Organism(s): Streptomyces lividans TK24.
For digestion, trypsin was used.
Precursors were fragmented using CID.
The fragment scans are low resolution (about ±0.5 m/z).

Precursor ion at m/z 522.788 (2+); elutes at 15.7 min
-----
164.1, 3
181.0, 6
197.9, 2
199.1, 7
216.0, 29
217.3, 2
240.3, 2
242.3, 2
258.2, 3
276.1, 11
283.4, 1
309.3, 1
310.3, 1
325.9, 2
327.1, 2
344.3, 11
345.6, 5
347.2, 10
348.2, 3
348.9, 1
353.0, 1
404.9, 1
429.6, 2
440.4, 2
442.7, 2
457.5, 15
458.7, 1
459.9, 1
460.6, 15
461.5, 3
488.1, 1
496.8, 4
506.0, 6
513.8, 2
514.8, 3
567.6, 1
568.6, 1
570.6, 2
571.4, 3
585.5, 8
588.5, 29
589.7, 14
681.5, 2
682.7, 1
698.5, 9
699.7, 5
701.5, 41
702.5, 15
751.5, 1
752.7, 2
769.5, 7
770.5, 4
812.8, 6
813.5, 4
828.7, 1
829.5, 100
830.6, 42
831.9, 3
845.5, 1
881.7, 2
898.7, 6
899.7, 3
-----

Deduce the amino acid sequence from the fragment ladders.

The precursor, m/z 522.788 with charge state 2+, has neutral mass 1043.561 Da.

Beginning at water plus a proton (19.018), read the y ions from the C-terminus:
y2 276.1: +257.1 = tentatively A + W, or C(+57.02) + P, or E + K/Q, or R + T, order unknown
y3 347.2: +71.1 = A
y4 460.6: +113.4 = L/I
y5 588.5: +127.9 = K/Q
y6 701.5: +113.0 = L/I
y7 829.5: +128.0 = K/Q
Final y -> MH+: 215.1 = tentatively K/Q + S, or N + T, order unknown

b ions, from the N-terminus, starting at a proton (1.007):
b2 216.0: +215.0 = tentatively K/Q + S, or N + T, order unknown
b3 344.3: +128.3 = K/Q
b4 457.5: +113.2 = L/I
b5 585.5: +128.0 = K/Q
b6 698.5: +113.0 = L/I
b7 769.5: +71.0 = A
b8 898.7: +129.2 = E
From the last b ion up to MH+ less water: 127.9 = K/Q

Partial sequence: {215.0}(K/Q)L(K/Q)LAE(K/Q). L stands for leucine or isoleucine, which have the same mass.

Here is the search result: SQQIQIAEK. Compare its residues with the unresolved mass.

- SQ: calculated 215.091, observed 215.0
The peptide's calculated mass is 1043.561 Da.

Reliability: 0.99
Labelled peaks: {"b2-NH3": 199.1, "b2": 216.0, "y2-H2O": 258.2, "y2": 276.1, "b3": 344.3, "y3": 347.2, "b4": 457.5, "y4": 460.6, "y4 iso1": 461.5, "y5-H2O": 570.6, "y5-NH3": 571.4, "b5": 585.5, "y5": 588.5, "b6": 698.5, "b6 iso1": 699.7, "y6": 701.5, "y6 iso1": 702.5, "b7": 769.5, "b7 iso1": 770.5, "y7": 829.5, "y7 iso1": 830.6, "b8-NH3": 881.7, "b8": 898.7, "b8 iso1": 899.7}